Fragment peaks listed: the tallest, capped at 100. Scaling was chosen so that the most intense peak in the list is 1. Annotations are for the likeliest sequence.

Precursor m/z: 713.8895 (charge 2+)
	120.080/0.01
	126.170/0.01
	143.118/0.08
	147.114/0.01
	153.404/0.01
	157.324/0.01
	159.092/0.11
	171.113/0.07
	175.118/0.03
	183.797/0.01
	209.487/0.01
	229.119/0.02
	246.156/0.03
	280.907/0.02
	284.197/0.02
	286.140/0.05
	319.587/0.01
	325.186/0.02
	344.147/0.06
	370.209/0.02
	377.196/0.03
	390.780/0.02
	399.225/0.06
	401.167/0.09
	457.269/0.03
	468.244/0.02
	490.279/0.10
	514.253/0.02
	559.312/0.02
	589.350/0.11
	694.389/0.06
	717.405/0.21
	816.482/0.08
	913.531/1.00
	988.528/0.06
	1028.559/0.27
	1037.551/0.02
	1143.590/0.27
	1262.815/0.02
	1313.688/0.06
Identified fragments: {"y8": 913.53, "y10": 1143.59, "y9": 1028.56, "y6": 717.41, "y5": 589.35, "y4": 490.28, "int. GIDD": 401.17, "a2": 143.12, "y7": 816.48, "b2": 171.11, "y12": 1313.69, "int. IDD": 344.15, "b4": 399.23, "int. GID": 286.14, "y8++": 457.27, "y2": 246.16, "y3": 377.20, "y1": 175.12, "b5": 514.25, "int. PVQ": 325.19, "b3": 284.20, "int. ID": 229.12}
Peptide matches:
- LGIDDPVQVLMAR (99%)
PTMs: none
Chemical formula: C62H107N17O19S
Theoretical neutral mass: 1425.7650 Da
Error: -0.4 ppm
Organism: Trichoplusia ni

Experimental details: Species in the dataset: Spodoptera frugiperda and Trichoplusia ni. The sample: strain: High Five; material: cells; extract: tryptic peptides, high pH reversed-phase prefractionated; method: MaxQuant Andromeda peak list, HCD FTMS. Enzymatic digestion was performed using trypsin. The software merged each recognised isotope cluster into one peak at charge 1.